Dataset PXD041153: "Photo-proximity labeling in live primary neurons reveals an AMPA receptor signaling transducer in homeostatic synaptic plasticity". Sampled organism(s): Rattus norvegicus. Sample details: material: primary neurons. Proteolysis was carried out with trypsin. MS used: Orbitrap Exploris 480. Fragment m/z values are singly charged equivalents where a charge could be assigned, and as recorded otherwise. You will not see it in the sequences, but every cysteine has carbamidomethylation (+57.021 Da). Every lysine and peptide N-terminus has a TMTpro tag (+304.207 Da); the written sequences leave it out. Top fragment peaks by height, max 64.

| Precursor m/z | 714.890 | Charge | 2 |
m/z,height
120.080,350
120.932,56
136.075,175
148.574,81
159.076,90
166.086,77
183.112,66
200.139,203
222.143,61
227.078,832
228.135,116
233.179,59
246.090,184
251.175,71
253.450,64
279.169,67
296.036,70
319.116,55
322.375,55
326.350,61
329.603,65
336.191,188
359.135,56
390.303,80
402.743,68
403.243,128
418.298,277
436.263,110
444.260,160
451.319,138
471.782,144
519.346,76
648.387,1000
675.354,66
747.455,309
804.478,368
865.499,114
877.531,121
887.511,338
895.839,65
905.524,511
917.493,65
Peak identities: y1 (166.086) | y2 (279.169) | b1 (418.298) | b2 (519.346) | b3 (648.387) | b4 (747.455) | b5 (804.478) | b6 (905.524) | b6-H2O (887.511) | a1 (390.303) | a6 (877.531) | GT internal (159.076) | NL-CO internal (200.139) | NL internal (228.135) | MN internal (246.090) | imm. F (120.080)
Leading candidate: ITEVGTMNLF (possible); alternatively LTEVGTMNIF (possible)